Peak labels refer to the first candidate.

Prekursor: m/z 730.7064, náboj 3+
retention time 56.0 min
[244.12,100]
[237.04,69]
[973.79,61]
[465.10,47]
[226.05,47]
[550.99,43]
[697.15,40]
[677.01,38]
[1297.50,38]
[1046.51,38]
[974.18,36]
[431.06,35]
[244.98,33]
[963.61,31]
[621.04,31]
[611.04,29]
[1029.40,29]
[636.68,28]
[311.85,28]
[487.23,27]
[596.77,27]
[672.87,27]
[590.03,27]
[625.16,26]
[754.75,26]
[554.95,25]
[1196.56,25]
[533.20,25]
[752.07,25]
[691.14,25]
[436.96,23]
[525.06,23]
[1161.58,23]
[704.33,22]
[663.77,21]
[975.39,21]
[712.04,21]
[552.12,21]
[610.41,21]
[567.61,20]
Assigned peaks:
- y2 +PK, 244.12
- y4 +KD, 487.23
- y10, 1029.40
- y19 2+, 963.61
- y20 3+ +Y, 697.15
- b10, 1046.51
- b11 +D, 1161.58
- b19 2+, 973.79
- y2-H2O, 226.05
- a2, 237.04
Interpretation: TYGDSKVPVVDGTQAANKDPK, probability 90%
Chemical formula: C94H152N26O34
Monoisotopic mass: 2189.0964 Da
Precursor mass error: +0.4 ppm
Intensity explained: 36%
Cleavages seen: 6 of 20
Protein: Nitrous-oxide reductase (nosZ, Q59105)
Observed mass: 2189.097 Da

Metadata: Sample source (organism): Cupriavidus necator H16. Experimental condition: strain: H16 (ATCC 17699); material: cell pellet; medium: defined minimal medium DSM 55 modified. Proteins were cut into peptides with trypsin. Mass spectrometer used: Orbitrap Fusion Lumos. Low-resolution MS/MS; allow 0.5 m/z on fragment masses.